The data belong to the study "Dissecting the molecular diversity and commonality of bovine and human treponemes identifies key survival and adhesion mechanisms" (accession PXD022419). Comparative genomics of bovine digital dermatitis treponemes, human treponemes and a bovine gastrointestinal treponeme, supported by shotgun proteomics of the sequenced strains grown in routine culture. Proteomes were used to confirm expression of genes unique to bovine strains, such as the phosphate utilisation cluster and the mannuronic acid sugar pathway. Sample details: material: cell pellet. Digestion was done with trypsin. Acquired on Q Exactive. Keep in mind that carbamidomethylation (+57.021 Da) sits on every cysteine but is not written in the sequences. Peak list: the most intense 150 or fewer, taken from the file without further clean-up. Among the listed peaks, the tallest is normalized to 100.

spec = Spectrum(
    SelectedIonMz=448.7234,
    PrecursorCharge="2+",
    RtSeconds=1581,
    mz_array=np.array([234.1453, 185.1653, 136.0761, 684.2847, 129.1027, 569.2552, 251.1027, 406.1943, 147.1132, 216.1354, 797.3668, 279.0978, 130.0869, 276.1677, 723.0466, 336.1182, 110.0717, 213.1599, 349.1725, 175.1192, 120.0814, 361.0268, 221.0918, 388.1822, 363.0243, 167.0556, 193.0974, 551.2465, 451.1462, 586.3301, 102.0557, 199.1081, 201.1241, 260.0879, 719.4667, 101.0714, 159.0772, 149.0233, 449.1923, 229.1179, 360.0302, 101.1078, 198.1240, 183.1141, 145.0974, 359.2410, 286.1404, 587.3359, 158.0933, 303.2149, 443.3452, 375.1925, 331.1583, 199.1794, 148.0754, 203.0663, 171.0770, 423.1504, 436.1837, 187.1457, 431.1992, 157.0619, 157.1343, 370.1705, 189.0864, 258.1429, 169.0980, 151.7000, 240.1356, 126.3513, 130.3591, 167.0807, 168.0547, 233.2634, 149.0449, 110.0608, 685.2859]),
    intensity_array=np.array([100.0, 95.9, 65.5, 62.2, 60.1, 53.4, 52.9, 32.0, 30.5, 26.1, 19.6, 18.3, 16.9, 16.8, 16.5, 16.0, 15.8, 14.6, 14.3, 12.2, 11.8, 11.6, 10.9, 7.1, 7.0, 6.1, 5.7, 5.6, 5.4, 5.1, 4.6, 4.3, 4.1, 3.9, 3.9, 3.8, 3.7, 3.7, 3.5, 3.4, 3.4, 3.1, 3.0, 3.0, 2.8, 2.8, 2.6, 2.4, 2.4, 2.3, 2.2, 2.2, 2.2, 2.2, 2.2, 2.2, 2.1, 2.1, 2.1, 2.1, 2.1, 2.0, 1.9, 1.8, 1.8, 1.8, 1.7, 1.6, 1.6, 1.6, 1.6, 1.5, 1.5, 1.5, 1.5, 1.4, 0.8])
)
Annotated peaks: {"147.1132": "y1+", "234.1453": "y2+", "349.1725": "y3+", "406.1943": "y4+", "569.2552": "y5+", "684.2847": "y6+", "797.3668": "y7+", "213.1599": "b2+", "129.1027": "y1-H2O+", "130.0869": "y1-NH3+", "216.1354": "y2-H2O+", "331.1583": "y3-H2O+", "388.1822": "y4-H2O+", "551.2465": "y5-H2O+", "185.1653": "a2+", "193.0974": "int. YG-CO", "201.1241": "int. LD-CO", "203.0663": "int. DS", "221.0918": "int. YG", "229.1179": "int. LD", "251.1027": "int. DY-CO", "260.0879": "int. GDS", "279.0978": "int. DY", "336.1182": "int. DYG", "423.1504": "int. YGDS", "451.1462": "int. DYGD", "101.1078": "imm K", "136.0761": "imm Y", "685.2859": "y6+ isotope"}
Peptide: VLDYGDSK
Confidence: high
Close rivals: none in contention
PTMs: none | Explained intensity: 79% | Neutral mass: 895.432 Da